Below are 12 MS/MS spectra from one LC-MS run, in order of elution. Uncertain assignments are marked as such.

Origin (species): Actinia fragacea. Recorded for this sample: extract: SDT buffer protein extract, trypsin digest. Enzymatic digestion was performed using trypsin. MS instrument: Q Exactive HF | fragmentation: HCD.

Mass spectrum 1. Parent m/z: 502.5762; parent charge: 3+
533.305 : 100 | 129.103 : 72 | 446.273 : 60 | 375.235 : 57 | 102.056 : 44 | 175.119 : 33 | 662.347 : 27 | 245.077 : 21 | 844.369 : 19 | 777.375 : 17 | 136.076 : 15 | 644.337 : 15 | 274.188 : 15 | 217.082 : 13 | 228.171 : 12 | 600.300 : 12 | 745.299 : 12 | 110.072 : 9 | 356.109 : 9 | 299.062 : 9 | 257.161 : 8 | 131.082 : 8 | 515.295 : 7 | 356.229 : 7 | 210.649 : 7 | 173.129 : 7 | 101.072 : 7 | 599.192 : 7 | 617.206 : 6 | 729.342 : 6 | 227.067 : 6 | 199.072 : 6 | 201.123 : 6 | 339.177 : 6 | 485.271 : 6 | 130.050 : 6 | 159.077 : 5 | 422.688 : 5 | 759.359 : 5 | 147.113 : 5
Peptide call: unknown

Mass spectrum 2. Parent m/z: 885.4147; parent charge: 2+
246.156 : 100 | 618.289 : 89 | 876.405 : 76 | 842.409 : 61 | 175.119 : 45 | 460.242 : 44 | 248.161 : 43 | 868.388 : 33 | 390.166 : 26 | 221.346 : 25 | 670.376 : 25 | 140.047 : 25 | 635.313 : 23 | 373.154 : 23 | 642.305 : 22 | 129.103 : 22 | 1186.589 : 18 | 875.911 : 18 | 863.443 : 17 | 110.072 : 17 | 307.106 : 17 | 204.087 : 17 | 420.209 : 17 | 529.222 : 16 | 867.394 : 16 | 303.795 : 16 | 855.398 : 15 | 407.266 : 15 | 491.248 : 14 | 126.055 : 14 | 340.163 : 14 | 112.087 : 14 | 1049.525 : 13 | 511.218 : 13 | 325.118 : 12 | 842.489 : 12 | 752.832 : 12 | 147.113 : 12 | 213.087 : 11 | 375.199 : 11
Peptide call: QSTEHHWSSVVAGDTK as its M+1 isotope
Confidence: fairly high
Ion assignments:
246.156 : 100 "none" | 618.289 : 89 "none" | 876.405 : 76 "prec-NH3++" | 842.409 : 61 "none" | 175.119 : 45 "none" | 460.242 : 44 "none" | 248.161 : 43 "y2" | 868.388 : 33 "none" | 390.166 : 26 "none" | 221.346 : 25 "none" | 670.376 : 25 "none" | 140.047 : 25 "none" | 635.313 : 23 "none" | 373.154 : 23 "none" | 642.305 : 22 "none" | 129.103 : 22 "y1-H2O" | 1186.589 : 18 "y11" | 875.911 : 18 "prec-H2O++" | 863.443 : 17 "y9" | 110.072 : 17 "imm. H" | 307.106 : 17 "none" | 204.087 : 17 "none" | 420.209 : 17 "y4" | 529.222 : 16 "none" | 867.394 : 16 "none" | 303.795 : 16 "none" | 855.398 : 15 "none" | 407.266 : 15 "none" | 491.248 : 14 "y5" | 126.055 : 14 "none" | 340.163 : 14 "none" | 112.087 : 14 "none" | 1049.525 : 13 "y10" | 511.218 : 13 "none" | 325.118 : 12 "none" | 842.489 : 12 "none" | 752.832 : 12 "b14-NH3++" | 147.113 : 12 "y1" | 213.087 : 11 "none" | 375.199 : 11 "none"

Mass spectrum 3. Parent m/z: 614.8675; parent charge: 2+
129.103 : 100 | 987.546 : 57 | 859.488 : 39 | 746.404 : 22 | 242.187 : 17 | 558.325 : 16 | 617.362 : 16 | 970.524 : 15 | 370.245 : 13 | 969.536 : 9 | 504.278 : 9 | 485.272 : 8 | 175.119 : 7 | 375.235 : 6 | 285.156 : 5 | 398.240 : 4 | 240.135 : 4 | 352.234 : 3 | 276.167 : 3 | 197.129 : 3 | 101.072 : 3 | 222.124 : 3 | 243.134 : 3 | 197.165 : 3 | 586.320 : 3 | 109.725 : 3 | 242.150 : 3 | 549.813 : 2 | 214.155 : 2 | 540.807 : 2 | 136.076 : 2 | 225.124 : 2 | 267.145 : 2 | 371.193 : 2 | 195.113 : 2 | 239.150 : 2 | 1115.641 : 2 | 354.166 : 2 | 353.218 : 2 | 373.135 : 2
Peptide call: IKQLE[Methyl]VEVTR
Confidence: low
Other candidates: IKQLEVE[Methyl]VTR (very low)
These differ only in where the modification sits.
Ion assignments, taking the likeliest candidate:
129.103 : 100 "none" | 987.546 : 57 "y8" | 859.488 : 39 "y7" | 746.404 : 22 "y6" | 242.187 : 17 "b2" | 558.325 : 16 "y9++" | 617.362 : 16 "none" | 970.524 : 15 "y8-NH3" | 370.245 : 13 "b3" | 969.536 : 9 "y8-H2O" | 504.278 : 9 "y4" | 485.272 : 8 "y8-H2O++" | 175.119 : 7 "y1" | 375.235 : 6 "y3" | 285.156 : 5 "none" | 398.240 : 4 "none" | 240.135 : 4 "none" | 352.234 : 3 "b3-H2O" | 276.167 : 3 "y2" | 197.129 : 3 "none" | 101.072 : 3 "imm. Q" | 222.124 : 3 "none" | 243.134 : 3 "E[Methyl]V internal" | 197.165 : 3 "none" | 586.320 : 3 "y5-NH3" | 109.725 : 3 "none" | 242.150 : 3 "QL internal" | 549.813 : 2 "y9-NH3++" | 214.155 : 2 "QL-CO internal" | 540.807 : 2 "none" | 136.076 : 2 "none" | 225.124 : 2 "E[Methyl]V-H2O internal" | 267.145 : 2 "none" | 371.193 : 2 "none" | 195.113 : 2 "none" | 239.150 : 2 "none" | 1115.641 : 2 "y9" | 354.166 : 2 "none" | 353.218 : 2 "b3-NH3" | 373.135 : 2 "none"

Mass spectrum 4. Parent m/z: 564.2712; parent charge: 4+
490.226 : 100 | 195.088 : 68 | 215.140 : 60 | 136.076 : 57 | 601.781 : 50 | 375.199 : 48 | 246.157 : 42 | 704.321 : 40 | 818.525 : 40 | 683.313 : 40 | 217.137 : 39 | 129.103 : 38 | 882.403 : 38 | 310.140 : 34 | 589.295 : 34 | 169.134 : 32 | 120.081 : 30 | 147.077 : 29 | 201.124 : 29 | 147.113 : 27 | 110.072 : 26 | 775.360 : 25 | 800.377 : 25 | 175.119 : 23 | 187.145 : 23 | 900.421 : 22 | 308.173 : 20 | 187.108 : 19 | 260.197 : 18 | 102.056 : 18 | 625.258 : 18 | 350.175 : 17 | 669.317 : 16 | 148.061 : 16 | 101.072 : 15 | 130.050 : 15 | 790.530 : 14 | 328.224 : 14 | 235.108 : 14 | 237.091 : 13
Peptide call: GHLDDSLQAHQYLADVDEAR as its M+1 isotope
Confidence: high
Ion assignments:
490.226 : 100 "y4" | 195.088 : 68 "b2" | 215.140 : 60 "none" | 136.076 : 57 "imm. Y" | 601.781 : 50 "b11++" | 375.199 : 48 "y3" | 246.157 : 42 "y2" | 704.321 : 40 "y6" | 818.525 : 40 "none" | 683.313 : 40 "b12++" | 217.137 : 39 "none" | 129.103 : 38 "none" | 882.403 : 38 "none" | 310.140 : 34 "none" | 589.295 : 34 "y5" | 169.134 : 32 "none" | 120.081 : 30 "none" | 147.077 : 29 "none" | 201.124 : 29 "SL internal" | 147.113 : 27 "none" | 110.072 : 26 "imm. H" | 775.360 : 25 "y7" | 800.377 : 25 "none" | 175.119 : 23 "y1" | 187.145 : 23 "none" | 900.421 : 22 "none" | 308.173 : 20 "b3" | 187.108 : 19 "none" | 260.197 : 18 "none" | 102.056 : 18 "imm. E" | 625.258 : 18 "b6" | 350.175 : 17 "none" | 669.317 : 16 "none" | 148.061 : 16 "none" | 101.072 : 15 "imm. Q" | 130.050 : 15 "none" | 790.530 : 14 "none" | 328.224 : 14 "none" | 235.108 : 14 "none" | 237.091 : 13 "none"

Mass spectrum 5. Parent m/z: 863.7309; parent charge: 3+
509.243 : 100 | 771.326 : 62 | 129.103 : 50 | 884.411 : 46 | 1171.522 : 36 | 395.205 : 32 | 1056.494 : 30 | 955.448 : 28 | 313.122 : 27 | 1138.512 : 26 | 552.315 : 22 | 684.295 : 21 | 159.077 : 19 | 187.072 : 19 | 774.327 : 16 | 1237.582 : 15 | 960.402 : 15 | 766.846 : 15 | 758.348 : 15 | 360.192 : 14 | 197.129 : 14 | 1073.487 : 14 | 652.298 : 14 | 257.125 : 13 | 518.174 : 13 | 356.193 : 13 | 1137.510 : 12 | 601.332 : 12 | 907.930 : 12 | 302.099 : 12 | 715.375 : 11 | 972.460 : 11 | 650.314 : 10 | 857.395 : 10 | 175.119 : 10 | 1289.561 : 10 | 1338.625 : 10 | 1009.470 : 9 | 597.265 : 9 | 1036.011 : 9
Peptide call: DADDTKQWISEKDTALSSSDYGR as its M+1 isotope
Confidence: high
Ion assignments:
509.243 : 100 "none" | 771.326 : 62 "y7" | 129.103 : 50 "none" | 884.411 : 46 "y8" | 1171.522 : 36 "y11" | 395.205 : 32 "y3" | 1056.494 : 30 "y10" | 955.448 : 28 "y9" | 313.122 : 27 "none" | 1138.512 : 26 "none" | 552.315 : 22 "none" | 684.295 : 21 "y6" | 159.077 : 19 "a2" | 187.072 : 19 "b2" | 774.327 : 16 "b7" | 1237.582 : 15 "none" | 960.402 : 15 "b8" | 766.846 : 15 "b13++" | 758.348 : 15 "y14++" | 360.192 : 14 "none" | 197.129 : 14 "none" | 1073.487 : 14 "b9" | 652.298 : 14 "none" | 257.125 : 13 "none" | 518.174 : 13 "b5" | 356.193 : 13 "none" | 1137.510 : 12 "none" | 601.332 : 12 "none" | 907.930 : 12 "y16++" | 302.099 : 12 "b3" | 715.375 : 11 "none" | 972.460 : 11 "none" | 650.314 : 10 "y12++" | 857.395 : 10 "prec-H2O+++" | 175.119 : 10 "y1" | 1289.561 : 10 "b11" | 1338.625 : 10 "none" | 1009.470 : 9 "none" | 597.265 : 9 "y5" | 1036.011 : 9 "y18++"

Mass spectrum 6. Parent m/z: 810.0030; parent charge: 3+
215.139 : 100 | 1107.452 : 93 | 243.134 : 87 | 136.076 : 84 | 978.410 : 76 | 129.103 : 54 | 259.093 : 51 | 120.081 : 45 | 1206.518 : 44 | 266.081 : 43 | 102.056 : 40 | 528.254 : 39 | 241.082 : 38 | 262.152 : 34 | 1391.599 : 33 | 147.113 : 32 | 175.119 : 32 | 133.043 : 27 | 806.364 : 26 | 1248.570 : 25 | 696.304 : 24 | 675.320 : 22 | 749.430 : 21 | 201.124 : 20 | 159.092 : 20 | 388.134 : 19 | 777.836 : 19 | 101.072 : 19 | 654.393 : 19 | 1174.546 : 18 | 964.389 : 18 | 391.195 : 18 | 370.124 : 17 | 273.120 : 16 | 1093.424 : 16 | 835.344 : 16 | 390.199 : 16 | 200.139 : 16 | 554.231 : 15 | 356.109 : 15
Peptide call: unknown

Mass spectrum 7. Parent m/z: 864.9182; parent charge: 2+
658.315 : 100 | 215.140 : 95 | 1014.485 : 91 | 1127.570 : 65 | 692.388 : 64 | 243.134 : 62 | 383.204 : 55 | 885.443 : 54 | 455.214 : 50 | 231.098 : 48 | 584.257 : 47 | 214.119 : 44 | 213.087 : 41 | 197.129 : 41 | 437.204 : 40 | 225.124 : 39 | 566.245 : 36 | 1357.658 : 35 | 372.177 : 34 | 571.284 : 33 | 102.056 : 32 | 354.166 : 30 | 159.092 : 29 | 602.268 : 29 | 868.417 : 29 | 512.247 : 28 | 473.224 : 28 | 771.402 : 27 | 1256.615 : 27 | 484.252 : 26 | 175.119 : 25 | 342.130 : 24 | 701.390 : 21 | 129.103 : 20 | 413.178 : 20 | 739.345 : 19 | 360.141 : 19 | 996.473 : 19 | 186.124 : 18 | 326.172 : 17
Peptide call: ELETEIENISSTHVQ
Confidence: high
Ion assignments:
658.315 : 100 "y6" | 215.140 : 95 "a2" | 1014.485 : 91 "y9" | 1127.570 : 65 "y10" | 692.388 : 64 "none" | 243.134 : 62 "b2" | 383.204 : 55 "y3" | 885.443 : 54 "y8" | 455.214 : 50 "b4-H2O" | 231.098 : 48 "ET internal" | 584.257 : 47 "b5-H2O" | 214.119 : 44 "none" | 213.087 : 41 "ET-H2O internal" | 197.129 : 41 "none" | 437.204 : 40 "none" | 225.124 : 39 "b2-H2O" | 566.245 : 36 "none" | 1357.658 : 35 "y12" | 372.177 : 34 "b3" | 571.284 : 33 "y5" | 102.056 : 32 "a1" | 354.166 : 30 "b3-H2O" | 159.092 : 29 "none" | 602.268 : 29 "b5" | 868.417 : 29 "y8-NH3" | 512.247 : 28 "none" | 473.224 : 28 "b4" | 771.402 : 27 "y7" | 1256.615 : 27 "y11" | 484.252 : 26 "y4" | 175.119 : 25 "none" | 342.130 : 24 "ETE-H2O internal" | 701.390 : 21 "none" | 129.103 : 20 "none" | 413.178 : 20 "SSTH internal" | 739.345 : 19 "none" | 360.141 : 19 "ETE internal" | 996.473 : 19 "y9-H2O" | 186.124 : 18 "none" | 326.172 : 17 "none"

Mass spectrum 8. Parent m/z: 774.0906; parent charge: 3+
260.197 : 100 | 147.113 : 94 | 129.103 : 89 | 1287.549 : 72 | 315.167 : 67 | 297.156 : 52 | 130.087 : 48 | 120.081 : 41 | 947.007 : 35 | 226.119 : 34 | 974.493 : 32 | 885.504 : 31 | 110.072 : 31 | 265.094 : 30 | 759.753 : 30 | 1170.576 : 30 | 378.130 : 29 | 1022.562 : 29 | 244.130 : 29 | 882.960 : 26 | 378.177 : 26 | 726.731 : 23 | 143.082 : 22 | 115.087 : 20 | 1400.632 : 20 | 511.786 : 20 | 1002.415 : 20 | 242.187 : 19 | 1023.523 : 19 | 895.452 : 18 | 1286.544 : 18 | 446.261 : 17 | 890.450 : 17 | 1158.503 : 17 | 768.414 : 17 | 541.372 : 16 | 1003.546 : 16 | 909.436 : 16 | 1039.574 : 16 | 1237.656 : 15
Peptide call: [Carbamyl]-VTALKDELVASQHEQSPAIIK
Confidence: fairly high
Ion assignments:
260.197 : 100 "y2" | 147.113 : 94 "y1" | 129.103 : 89 "y1-H2O" | 1287.549 : 72 "none" | 315.167 : 67 "b3" | 297.156 : 52 "b3-H2O" | 130.087 : 48 "y1-NH3" | 120.081 : 41 "none" | 947.007 : 35 "y17++" | 226.119 : 34 "b2-H2O" | 974.493 : 32 "b18++" | 885.504 : 31 "y8" | 110.072 : 31 "imm. H" | 265.094 : 30 "none" | 759.753 : 30 "none" | 1170.576 : 30 "none" | 378.130 : 29 "none" | 1022.562 : 29 "y9" | 244.130 : 29 "b2" | 882.960 : 26 "y16++" | 378.177 : 26 "none" | 726.731 : 23 "y20+++" | 143.082 : 22 "b1" | 115.087 : 20 "a1" | 1400.632 : 20 "none" | 511.786 : 20 "y9++" | 1002.415 : 20 "none" | 242.187 : 19 "y2-H2O" | 1023.523 : 19 "none" | 895.452 : 18 "none" | 1286.544 : 18 "none" | 446.261 : 17 "none" | 890.450 : 17 "b16++" | 1158.503 : 17 "none" | 768.414 : 17 "prec-NH3+++" | 541.372 : 16 "y5" | 1003.546 : 16 "y18++" | 909.436 : 16 "none" | 1039.574 : 16 "none" | 1237.656 : 15 "y11"

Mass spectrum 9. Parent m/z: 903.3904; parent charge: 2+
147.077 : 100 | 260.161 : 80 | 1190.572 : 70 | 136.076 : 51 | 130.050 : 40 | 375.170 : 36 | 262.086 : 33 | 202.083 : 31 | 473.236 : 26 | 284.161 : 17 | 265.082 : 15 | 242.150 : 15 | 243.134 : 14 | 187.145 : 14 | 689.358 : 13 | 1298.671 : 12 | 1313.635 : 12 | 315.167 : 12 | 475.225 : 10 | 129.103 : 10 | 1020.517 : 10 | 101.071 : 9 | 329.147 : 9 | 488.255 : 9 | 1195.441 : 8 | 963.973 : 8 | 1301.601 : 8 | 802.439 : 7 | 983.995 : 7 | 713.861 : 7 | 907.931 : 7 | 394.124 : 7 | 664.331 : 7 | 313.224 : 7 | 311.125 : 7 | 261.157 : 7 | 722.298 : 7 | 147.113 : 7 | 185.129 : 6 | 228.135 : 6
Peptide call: SNIEDYDDSSSYAVLQ
Confidence: fairly high
Ion assignments:
147.077 : 100 "y1" | 260.161 : 80 "y2" | 1190.572 : 70 "none" | 136.076 : 51 "imm. Y" | 130.050 : 40 "y1-NH3" | 375.170 : 36 "none" | 262.086 : 33 "none" | 202.083 : 31 "b2" | 473.236 : 26 "none" | 284.161 : 17 "none" | 265.082 : 15 "none" | 242.150 : 15 "y2-H2O" | 243.134 : 14 "y2-NH3" | 187.145 : 14 "none" | 689.358 : 13 "none" | 1298.671 : 12 "none" | 1313.635 : 12 "none" | 315.167 : 12 "b3" | 475.225 : 10 "none" | 129.103 : 10 "none" | 1020.517 : 10 "none" | 101.071 : 9 "imm. Q" | 329.147 : 9 "none" | 488.255 : 9 "none" | 1195.441 : 8 "b11-H2O" | 963.973 : 8 "none" | 1301.601 : 8 "none" | 802.439 : 7 "none" | 983.995 : 7 "none" | 713.861 : 7 "none" | 907.931 : 7 "none" | 394.124 : 7 "DYD internal" | 664.331 : 7 "none" | 313.224 : 7 "none" | 311.125 : 7 "none" | 261.157 : 7 "none" | 722.298 : 7 "b6" | 147.113 : 7 "none" | 185.129 : 6 "none" | 228.135 : 6 "NI internal"

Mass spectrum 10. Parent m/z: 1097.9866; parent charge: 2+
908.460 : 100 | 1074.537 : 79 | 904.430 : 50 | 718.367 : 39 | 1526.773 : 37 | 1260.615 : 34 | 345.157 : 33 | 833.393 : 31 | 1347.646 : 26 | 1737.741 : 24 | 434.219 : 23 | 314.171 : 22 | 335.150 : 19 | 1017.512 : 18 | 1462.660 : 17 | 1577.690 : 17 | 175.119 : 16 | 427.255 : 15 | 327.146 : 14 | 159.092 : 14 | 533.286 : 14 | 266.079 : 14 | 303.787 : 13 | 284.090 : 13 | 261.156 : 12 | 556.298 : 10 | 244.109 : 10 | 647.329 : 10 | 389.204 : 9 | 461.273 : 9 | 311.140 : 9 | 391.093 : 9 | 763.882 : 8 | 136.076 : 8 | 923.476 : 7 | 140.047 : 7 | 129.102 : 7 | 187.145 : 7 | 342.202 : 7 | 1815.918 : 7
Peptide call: WGTVC[Carbamidomethyl]DDGWN[Deamidated]ITAANVVC[Carbamidomethyl]R
Confidence: fairly high
Ion assignments:
908.460 : 100 "none" | 1074.537 : 79 "none" | 904.430 : 50 "none" | 718.367 : 39 "y6" | 1526.773 : 37 "none" | 1260.615 : 34 "none" | 345.157 : 33 "b3" | 833.393 : 31 "none" | 1347.646 : 26 "none" | 1737.741 : 24 "none" | 434.219 : 23 "y3" | 314.171 : 22 "none" | 335.150 : 19 "y2" | 1017.512 : 18 "none" | 1462.660 : 17 "none" | 1577.690 : 17 "none" | 175.119 : 16 "y1" | 427.255 : 15 "none" | 327.146 : 14 "b3-H2O" | 159.092 : 14 "imm. W" | 533.286 : 14 "y4" | 266.079 : 14 "none" | 303.787 : 13 "none" | 284.090 : 13 "none" | 261.156 : 12 "none" | 556.298 : 10 "none" | 244.109 : 10 "b2" | 647.329 : 10 "y5" | 389.204 : 9 "none" | 461.273 : 9 "none" | 311.140 : 9 "none" | 391.093 : 9 "C[Carbamidomethyl]DD internal" | 763.882 : 8 "none" | 136.076 : 8 "none" | 923.476 : 7 "none" | 140.047 : 7 "none" | 129.102 : 7 "none" | 187.145 : 7 "none" | 342.202 : 7 "none" | 1815.918 : 7 "none"

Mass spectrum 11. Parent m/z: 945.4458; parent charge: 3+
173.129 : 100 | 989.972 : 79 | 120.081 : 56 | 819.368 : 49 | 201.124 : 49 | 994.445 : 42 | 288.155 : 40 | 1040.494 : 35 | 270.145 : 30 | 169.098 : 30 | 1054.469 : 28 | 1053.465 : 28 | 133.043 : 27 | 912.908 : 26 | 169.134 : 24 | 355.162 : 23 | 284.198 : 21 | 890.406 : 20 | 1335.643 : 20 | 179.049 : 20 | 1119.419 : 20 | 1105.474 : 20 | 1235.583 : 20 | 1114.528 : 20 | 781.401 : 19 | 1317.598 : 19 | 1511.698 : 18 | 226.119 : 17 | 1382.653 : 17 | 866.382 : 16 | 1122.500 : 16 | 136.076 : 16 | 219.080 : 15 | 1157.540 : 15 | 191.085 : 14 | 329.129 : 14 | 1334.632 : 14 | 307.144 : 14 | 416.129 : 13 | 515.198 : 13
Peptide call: SISMTSFTPQEIEFLQGAGNEMC[Carbamidomethyl]KK as its M+1 isotope
Confidence: fairly high
Ion assignments:
173.129 : 100 "a2" | 989.972 : 79 "y17++" | 120.081 : 56 "imm. F" | 819.368 : 49 "none" | 201.124 : 49 "b2" | 994.445 : 42 "y9" | 288.155 : 40 "b3" | 1040.494 : 35 "y18++" | 270.145 : 30 "b3-H2O" | 169.098 : 30 "none" | 1054.469 : 28 "none" | 1053.465 : 28 "none" | 133.043 : 27 "imm. C(cam)" | 912.908 : 26 "none" | 169.134 : 24 "none" | 355.162 : 23 "PQE internal" | 284.198 : 21 "none" | 890.406 : 20 "none" | 1335.643 : 20 "none" | 179.049 : 20 "none" | 1119.419 : 20 "none" | 1105.474 : 20 "y10-NH3" | 1235.583 : 20 "y11" | 1114.528 : 20 "none" | 781.401 : 19 "none" | 1317.598 : 19 "none" | 1511.698 : 18 "y13" | 226.119 : 17 "PQ internal" | 1382.653 : 17 "y12" | 866.382 : 16 "y7" | 1122.500 : 16 "y10" | 136.076 : 16 "none" | 219.080 : 15 "SM internal" | 1157.540 : 15 "y20++" | 191.085 : 14 "SM-CO internal" | 329.129 : 14 "none" | 1334.632 : 14 "none" | 307.144 : 14 "none" | 416.129 : 13 "none" | 515.198 : 13 "none"

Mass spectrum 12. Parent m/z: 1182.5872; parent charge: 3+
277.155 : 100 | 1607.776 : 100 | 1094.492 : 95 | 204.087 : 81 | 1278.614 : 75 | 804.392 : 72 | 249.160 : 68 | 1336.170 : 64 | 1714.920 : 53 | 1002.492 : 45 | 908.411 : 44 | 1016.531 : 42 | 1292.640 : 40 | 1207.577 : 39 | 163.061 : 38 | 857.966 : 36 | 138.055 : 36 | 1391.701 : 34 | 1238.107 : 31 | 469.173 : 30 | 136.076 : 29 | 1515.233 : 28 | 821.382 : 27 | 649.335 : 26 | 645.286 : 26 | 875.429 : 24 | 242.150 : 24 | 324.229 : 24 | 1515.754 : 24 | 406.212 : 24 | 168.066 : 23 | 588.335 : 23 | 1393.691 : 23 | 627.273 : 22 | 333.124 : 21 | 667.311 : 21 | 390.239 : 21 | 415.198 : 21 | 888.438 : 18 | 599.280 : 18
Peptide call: YLLQN[Deamidated]GANPVAEDDTGATPLLIAIWSGDKDC[Carbamidomethyl]VK
Confidence: low
Other candidates: YLLQNGAN[Deamidated]PVAEDDTGATPLLIAIWSGDKDC[Carbamidomethyl]VK (very low)
These differ only in where the modification sits.
Ion assignments, taking the likeliest candidate:
277.155 : 100 "b2" | 1607.776 : 100 "none" | 1094.492 : 95 "y9" | 204.087 : 81 "none" | 1278.614 : 75 "y11" | 804.392 : 72 "none" | 249.160 : 68 "a2" | 1336.170 : 64 "y25++" | 1714.920 : 53 "y15" | 1002.492 : 45 "none" | 908.411 : 44 "y8" | 1016.531 : 42 "none" | 1292.640 : 40 "none" | 1207.577 : 39 "y10" | 163.061 : 38 "none" | 857.966 : 36 "y15++" | 138.055 : 36 "none" | 1391.701 : 34 "y12" | 1238.107 : 31 "y23++" | 469.173 : 30 "none" | 136.076 : 29 "imm. Y" | 1515.233 : 28 "none" | 821.382 : 27 "y7" | 649.335 : 26 "y5" | 645.286 : 26 "none" | 875.429 : 24 "b8" | 242.150 : 24 "LQ internal" | 324.229 : 24 "PLL internal" | 1515.754 : 24 "none" | 406.212 : 24 "y3" | 168.066 : 23 "none" | 588.335 : 23 "none" | 1393.691 : 23 "none" | 627.273 : 22 "none" | 333.124 : 21 "none" | 667.311 : 21 "none" | 390.239 : 21 "b3" | 415.198 : 21 "none" | 888.438 : 18 "none" | 599.280 : 18 "none"